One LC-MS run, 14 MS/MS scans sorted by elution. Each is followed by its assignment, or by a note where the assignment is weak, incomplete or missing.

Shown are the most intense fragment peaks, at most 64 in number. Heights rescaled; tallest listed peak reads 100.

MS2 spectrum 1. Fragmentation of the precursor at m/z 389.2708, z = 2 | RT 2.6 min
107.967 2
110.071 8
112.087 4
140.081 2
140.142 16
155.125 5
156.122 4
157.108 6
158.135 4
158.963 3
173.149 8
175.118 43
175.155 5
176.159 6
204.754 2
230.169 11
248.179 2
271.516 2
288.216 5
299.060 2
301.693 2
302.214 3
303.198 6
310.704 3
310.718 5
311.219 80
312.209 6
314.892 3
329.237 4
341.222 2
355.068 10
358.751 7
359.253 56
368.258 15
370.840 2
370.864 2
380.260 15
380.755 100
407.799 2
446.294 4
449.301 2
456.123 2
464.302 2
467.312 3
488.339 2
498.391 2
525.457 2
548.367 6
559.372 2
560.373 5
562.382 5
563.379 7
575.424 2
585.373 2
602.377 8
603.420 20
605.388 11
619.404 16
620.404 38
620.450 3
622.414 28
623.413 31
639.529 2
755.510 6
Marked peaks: no assignments
Assignment: unknown

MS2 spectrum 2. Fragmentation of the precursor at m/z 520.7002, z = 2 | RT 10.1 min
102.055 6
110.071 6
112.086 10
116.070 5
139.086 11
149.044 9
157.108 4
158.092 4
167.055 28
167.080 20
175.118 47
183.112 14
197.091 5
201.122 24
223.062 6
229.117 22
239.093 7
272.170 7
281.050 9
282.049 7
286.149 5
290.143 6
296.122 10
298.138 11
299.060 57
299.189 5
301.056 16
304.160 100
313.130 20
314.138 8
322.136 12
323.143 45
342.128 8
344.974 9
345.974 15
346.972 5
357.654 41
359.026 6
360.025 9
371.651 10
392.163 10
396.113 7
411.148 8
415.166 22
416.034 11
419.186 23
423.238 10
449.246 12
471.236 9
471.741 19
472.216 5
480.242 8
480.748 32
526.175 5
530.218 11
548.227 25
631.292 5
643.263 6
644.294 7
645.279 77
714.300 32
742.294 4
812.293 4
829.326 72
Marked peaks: no assignments
Assignment: no peptide assigned

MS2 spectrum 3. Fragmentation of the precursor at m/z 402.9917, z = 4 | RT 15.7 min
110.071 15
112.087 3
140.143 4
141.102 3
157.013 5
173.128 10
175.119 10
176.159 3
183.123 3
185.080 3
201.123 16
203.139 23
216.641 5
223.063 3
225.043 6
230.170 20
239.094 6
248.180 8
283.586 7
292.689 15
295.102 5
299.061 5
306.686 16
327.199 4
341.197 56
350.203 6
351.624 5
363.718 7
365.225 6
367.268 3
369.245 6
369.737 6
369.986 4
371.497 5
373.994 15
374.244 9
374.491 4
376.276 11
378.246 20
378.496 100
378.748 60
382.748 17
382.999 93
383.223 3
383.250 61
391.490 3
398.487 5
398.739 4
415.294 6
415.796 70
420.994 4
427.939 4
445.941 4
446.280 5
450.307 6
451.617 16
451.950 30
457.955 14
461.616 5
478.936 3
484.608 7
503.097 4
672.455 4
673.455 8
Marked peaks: prec-H3PO4++++ = 378.50, y3++ = 415.80, prec-H3PO4++++ M+1 = 378.75, b4-H3PO4++ = 341.20, whole tag = 230.17, b3++ = 306.69, y1 = 376.28, y4-H3PO4++ = 450.31, prec-H2O++++ = 398.49, prec-NH3++++ = 398.74, imm R-NH3 = 112.09, y2++ = 367.27
Assignment: [TMT6plex]-RPES[Phospho]PK[TMT6plex]K[TMT6plex]
Certainty: possible, 50%
Also possible: none

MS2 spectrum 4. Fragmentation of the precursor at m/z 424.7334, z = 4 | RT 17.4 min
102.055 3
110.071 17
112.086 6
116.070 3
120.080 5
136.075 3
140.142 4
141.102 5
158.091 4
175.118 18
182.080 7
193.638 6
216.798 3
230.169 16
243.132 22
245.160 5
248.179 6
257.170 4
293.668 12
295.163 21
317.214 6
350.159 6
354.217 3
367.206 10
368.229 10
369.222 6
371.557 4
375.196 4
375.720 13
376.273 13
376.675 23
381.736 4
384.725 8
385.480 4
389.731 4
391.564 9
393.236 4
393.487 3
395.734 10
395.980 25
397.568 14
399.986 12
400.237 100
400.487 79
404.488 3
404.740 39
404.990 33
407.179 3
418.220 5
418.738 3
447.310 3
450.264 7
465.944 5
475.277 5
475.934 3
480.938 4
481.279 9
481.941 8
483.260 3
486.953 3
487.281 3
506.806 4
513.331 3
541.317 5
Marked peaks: prec-H3PO4++++ = 400.24, prec-H3PO4++++ M+1 = 400.49, y1 = 175.12, imm H = 110.07, whole tag = 230.17, b3-H3PO4++ = 293.67, y5++ = 450.26, y3++ = 317.21, imm R-NH3 = 112.09, b1++ = 193.64, y7-H3PO4++ = 541.32, y6++ = 506.81, y4++ = 381.74, y1-NH3 = 158.09, imm E = 102.06, b6-H3PO4++ = 483.26, b5-H3PO4++ = 418.74
Assignment: [TMT6plex]-RMS[Phospho]LHETK[TMT6plex]R
Certainty: probable, 90%
Also possible: none
Molecular formula: C63[13C]8H125N20[15N]2O21PS
Protein match: mitogen-activated protein kinase kinase kinase (si:ch211-1i11.3, A0A2R8QB27)

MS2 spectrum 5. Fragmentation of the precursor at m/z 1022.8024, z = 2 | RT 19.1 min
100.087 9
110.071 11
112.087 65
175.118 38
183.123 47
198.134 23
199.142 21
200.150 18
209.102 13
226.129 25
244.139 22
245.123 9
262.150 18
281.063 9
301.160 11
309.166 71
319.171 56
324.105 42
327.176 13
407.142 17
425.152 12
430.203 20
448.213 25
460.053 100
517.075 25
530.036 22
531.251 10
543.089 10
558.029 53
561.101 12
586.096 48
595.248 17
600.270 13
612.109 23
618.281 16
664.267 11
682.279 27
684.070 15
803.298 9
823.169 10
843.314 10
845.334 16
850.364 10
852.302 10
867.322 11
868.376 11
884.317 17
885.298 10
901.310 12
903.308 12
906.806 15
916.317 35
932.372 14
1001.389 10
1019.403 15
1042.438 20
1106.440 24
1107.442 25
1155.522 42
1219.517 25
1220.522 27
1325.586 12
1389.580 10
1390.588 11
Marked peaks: no assignments
Assignment: unassigned

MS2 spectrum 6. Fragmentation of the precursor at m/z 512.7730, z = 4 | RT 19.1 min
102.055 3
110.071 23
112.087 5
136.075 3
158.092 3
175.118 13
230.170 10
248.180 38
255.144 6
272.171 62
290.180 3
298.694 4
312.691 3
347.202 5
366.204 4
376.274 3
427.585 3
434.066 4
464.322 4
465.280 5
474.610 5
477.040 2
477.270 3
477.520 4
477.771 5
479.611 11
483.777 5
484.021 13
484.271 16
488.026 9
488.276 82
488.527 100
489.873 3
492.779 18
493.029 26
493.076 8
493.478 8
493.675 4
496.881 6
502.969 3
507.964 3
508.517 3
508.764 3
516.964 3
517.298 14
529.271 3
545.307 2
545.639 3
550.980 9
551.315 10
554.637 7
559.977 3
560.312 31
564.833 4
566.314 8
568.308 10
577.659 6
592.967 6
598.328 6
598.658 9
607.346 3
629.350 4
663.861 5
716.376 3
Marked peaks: no assignments
Assignment: none found

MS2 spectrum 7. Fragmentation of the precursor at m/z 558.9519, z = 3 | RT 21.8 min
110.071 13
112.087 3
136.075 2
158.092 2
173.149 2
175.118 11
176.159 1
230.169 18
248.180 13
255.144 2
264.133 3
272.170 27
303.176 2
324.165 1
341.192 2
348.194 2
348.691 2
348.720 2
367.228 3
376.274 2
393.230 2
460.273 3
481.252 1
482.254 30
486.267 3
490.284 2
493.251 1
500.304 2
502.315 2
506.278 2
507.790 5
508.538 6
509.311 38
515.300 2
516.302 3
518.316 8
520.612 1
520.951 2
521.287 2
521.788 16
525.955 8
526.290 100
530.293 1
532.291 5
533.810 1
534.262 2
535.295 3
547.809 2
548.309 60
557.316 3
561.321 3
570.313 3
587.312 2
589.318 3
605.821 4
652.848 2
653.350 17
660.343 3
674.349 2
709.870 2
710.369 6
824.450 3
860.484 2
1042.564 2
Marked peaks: b2 = 482.25, y2 = 272.17, whole tag = 230.17, imm H = 110.07, y1 = 175.12, b1 = 367.23, imm R-NH3 = 112.09, y1-NH3 = 158.09, y2-NH3 = 255.14, y4 = 534.26
Assignment: [TMT6plex]-HDSATLTWFDPR
Certainty: possible, 45%
Also possible: none

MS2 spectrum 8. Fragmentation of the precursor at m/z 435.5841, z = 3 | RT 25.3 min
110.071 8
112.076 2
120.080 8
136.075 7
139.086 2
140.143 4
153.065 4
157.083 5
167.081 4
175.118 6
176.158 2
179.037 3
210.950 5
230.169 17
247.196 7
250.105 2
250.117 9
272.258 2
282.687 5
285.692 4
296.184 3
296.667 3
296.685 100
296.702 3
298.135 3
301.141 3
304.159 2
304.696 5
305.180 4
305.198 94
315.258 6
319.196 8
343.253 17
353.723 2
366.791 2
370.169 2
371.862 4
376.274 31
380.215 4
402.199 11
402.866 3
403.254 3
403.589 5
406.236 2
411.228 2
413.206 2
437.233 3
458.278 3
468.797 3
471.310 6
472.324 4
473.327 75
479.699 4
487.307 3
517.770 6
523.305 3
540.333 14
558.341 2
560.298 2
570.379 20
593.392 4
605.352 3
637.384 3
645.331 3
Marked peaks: y2 = 473.33, y1 = 376.27, y3 = 570.38, whole tag = 230.17, b1 = 343.25, b3-H3PO4 = 540.33, b2 = 471.31, a1 = 315.26, y3++ = 285.69, b4-H3PO4 = 637.38
Assignment: [TMT6plex]-IQS[Phospho]PPPK[TMT6plex]
Certainty: probable, 85%
Also possible: none
Molecular formula: C51[13C]8H100N11[15N]2O17P
Protein match: Splicing factor, proline- and glutamine-rich (sfpq, A0A8M1PEX4)

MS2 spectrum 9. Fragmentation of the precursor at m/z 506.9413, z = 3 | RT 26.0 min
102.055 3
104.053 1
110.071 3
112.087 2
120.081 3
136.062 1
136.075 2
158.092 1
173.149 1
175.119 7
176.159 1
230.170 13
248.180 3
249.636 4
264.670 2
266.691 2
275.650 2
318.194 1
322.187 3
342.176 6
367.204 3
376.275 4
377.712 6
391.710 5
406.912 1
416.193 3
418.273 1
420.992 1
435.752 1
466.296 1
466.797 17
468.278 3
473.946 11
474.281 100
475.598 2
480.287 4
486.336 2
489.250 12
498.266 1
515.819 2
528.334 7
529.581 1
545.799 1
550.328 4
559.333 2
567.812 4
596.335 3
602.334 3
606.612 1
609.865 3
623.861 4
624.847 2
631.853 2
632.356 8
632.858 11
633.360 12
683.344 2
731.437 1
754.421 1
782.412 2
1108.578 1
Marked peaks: prec-H3PO4+++ = 474.28, y6-H3PO4++ = 466.80, whole tag = 230.17, b3 = 489.25, y1 = 175.12, b7-H3PO4++ = 550.33, b8-H3PO4++ = 623.86, imm F = 120.08, y2 = 322.19, b4 = 602.33, b6++ = 515.82, imm R-NH3 = 112.09, y1-NH3 = 158.09
Assignment: [TMT6plex]-SGDIAK[TMT6plex]S[Phospho]FR
Certainty: likely, 70%
Also possible: none

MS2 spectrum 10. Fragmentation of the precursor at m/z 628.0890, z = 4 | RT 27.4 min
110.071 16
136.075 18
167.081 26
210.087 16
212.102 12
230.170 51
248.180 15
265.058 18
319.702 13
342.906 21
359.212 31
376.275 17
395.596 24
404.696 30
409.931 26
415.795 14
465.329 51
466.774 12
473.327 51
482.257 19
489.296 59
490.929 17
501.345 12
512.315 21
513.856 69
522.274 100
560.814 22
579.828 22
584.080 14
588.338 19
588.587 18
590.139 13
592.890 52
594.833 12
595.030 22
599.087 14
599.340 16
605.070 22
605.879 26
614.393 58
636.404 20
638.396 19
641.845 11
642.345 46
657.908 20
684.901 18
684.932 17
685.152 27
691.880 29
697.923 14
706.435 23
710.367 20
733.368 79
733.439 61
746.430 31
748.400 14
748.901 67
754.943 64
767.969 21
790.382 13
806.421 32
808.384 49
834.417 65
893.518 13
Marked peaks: no assignments
Assignment: none found

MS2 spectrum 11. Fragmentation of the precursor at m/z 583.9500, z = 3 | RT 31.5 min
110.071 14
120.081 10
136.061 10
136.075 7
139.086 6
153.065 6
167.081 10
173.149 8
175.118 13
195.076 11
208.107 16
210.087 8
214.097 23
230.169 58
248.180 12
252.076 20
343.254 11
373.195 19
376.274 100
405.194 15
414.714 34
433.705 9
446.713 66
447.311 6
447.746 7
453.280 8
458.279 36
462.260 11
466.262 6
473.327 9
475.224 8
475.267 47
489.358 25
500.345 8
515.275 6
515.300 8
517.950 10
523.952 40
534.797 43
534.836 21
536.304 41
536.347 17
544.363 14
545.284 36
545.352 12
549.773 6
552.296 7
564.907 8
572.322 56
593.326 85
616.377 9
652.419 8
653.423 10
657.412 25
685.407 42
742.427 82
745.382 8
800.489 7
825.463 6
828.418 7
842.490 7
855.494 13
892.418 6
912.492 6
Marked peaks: no assignments
Assignment: none found

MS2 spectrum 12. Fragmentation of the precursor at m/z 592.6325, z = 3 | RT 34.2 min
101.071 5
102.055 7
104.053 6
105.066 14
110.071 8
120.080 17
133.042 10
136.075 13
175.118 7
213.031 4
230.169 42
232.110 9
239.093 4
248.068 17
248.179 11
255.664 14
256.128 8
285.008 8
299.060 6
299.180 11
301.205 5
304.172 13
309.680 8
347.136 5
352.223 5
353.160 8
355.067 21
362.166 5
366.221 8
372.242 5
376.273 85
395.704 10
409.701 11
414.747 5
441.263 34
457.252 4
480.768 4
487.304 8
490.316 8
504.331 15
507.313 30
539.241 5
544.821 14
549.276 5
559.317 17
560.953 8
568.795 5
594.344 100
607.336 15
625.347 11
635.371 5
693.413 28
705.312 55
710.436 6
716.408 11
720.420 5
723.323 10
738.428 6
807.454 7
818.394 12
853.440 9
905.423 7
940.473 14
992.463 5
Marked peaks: y3 = 594.34, y1 = 376.27, b5-H2O = 705.31, whole tag = 230.17, b3-H3PO4 = 441.26, y2 = 507.31, y4 = 693.41, int. SC[Carbamidomethyl] = 248.07, y6 = 940.47, b6-H2O = 818.39, b5-H3PO4 = 625.35, b5 = 723.32, imm C(cam) = 133.04, y5 = 853.44, b7-H2O = 905.42, b6-H3PO4 = 738.43, imm M = 104.05, b2 = 372.24, b1 = 301.21, int. SC[Carbamidomethyl]V = 347.14, b3 = 539.24
Assignment: [TMT6plex]-AAS[Phospho]PSISC[Carbamidomethyl]VSMK[TMT6plex]
Certainty: confident, 99%
Also possible: none
Molecular formula: C66[13C]8H129N16[15N]2O25PS2
Protein match: Uncharacterized protein isoform X1 (LOC572555, A0AC58J415)

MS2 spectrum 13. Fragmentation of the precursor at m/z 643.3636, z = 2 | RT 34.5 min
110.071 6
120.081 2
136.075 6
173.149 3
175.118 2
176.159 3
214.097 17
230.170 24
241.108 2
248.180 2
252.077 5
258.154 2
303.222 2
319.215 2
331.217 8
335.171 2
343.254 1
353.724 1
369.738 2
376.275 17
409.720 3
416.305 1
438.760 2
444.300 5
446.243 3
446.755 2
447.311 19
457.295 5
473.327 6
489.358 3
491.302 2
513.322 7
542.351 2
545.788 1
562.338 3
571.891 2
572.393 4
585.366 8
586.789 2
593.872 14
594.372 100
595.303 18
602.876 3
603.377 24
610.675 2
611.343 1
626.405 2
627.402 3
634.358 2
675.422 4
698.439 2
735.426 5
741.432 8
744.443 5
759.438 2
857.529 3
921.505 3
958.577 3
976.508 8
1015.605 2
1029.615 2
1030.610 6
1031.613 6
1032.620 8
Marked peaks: prec-H3PO4++ = 594.37, whole tag = 230.17, y2 = 447.31, y1 = 376.28, b1 = 331.22, b5-H3PO4 = 741.43, b3-H3PO4 = 513.32, b2 = 444.30, y5-H3PO4 = 744.44, y4 = 675.42, y3 = 562.34, y6-H3PO4 = 857.53, prec-H2O++ = 634.36, b4-H3PO4 = 626.41, a1 = 303.22, a2 = 416.31
Assignment: [TMT6plex]-TLS[Phospho]LDAK[TMT6plex]
Certainty: probable, 85%
Also possible: [TMT6plex]-TLS[Phospho]IDAK[TMT6plex], unlikely, 10%
Mass alone cannot separate the I and L versions.
Molecular formula: C48[13C]8H99N10[15N]2O19P

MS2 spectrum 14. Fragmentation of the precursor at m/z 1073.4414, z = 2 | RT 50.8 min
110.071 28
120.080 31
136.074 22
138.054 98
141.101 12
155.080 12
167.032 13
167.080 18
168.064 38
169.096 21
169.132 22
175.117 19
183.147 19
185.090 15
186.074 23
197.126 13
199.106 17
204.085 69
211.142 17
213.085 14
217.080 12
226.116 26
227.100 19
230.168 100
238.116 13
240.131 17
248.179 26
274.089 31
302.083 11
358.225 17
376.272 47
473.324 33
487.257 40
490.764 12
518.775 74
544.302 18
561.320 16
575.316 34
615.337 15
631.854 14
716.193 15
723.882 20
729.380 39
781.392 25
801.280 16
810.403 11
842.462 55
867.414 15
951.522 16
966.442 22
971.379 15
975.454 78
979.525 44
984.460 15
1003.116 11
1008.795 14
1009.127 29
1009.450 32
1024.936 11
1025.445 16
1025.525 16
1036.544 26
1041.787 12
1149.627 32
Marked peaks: whole tag = 230.17, b8++ = 518.78, b6 = 842.46, b7 = 979.53, b5 = 729.38, b9++ = 575.32, b9 = 1149.63, imm H = 110.07, b8 = 1036.54, b13-H3PO4++ = 781.39, b12-H3PO4++ = 723.88, b3 = 544.30, b2 = 358.23, a7 = 951.52, b15-H3PO4++ = 867.41, b4 = 615.34, b10++ = 631.85, y2-H3PO4 = 217.08
Assignment: [TMT6plex]-GAWANLHGIIS[Phospho]DDGDS[Phospho]E
Certainty: confident, 98%
Also possible: none
Molecular formula: C82[13C]4H131N22[15N]O37P2
Protein match: HIRA-interacting protein 3 (hirip3, Q7SXB4)

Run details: Origin (species): Danio rerio. The study asks how loss of the fatty acid elongase elovl6 rewires lipid and glucose metabolism in zebrafish liver. Livers of wild-type and elovl6 knockout fish (three fish pooled per sample, three samples per genotype) were analysed by transcriptomics, TMT proteomics and TMT phosphoproteomics. These runs are high-pH fractions of one TMT-labelled, phosphopeptide-enriched pool holding both genotypes. Recorded for this sample: material: liver; extract: IMAC phosphopeptide enrichment; tmt mix: wild type and elovl6 knockout livers. Enzyme used for proteolysis: trypsin. Recorded with HCD fragmentation (instrument: Q Exactive Plus).